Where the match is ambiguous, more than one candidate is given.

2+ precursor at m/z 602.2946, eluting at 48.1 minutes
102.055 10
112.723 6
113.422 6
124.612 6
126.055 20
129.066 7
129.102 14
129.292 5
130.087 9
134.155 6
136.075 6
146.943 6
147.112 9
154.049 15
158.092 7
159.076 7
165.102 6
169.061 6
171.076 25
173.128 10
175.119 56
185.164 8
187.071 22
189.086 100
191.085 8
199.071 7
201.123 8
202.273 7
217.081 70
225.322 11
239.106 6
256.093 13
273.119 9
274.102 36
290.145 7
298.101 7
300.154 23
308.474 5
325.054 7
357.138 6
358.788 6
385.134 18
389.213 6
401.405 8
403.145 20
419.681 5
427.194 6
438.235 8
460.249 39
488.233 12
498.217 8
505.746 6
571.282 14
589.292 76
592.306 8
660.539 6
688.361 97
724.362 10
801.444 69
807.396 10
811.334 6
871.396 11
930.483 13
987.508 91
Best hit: SEGELVEAVDR
Certainty: 99%
Modifications: none
Precursor error: -2.7 ppm
Matched intensity: 71%
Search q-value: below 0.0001
Measured neutral mass: 1202.575 Da
Order taken from the database: S1-E2
Fragment assignments: 102.055 (Imm-E) | 158.092 (y1-NH3) | 159.076 (internal EG-CO) | 169.061 (internal EG-H2O) | 175.119 (y1) | 187.071 (internal EG) | 189.086 (a2) | 199.071 (b2-H2O) | 217.081 (b2) | 256.093 (b3-H2O) | 273.119 (y2-NH3) | 274.102 (b3) | 290.145 (y2) | 300.154 (internal GEL) | 385.134 (b4-H2O) | 389.213 (y3) | 403.145 (b4) | 460.249 (y4) | 498.217 (b5-H2O) | 571.282 (y5-H2O) | 589.292 (y5) | 688.361 (y6) | 801.444 (y7) | 930.483 (y8) | 987.508 (y9)

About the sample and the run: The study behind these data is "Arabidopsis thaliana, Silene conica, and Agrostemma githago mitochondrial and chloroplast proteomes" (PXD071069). Percoll-gradient chloroplasts from rosette leaves; lysis with PreOmics iST buffer, S-trap trypsin digestion; nanoLC (EASY-nLC 1200, Aurora 25 cm C18, 160 min gradient) on Q Exactive HF, positive ESI, data-dependent top-12 MS/MS; label-free quantification. The protease here was trypsin. MS instrument: Q Exactive HF | fragmentation: HCD.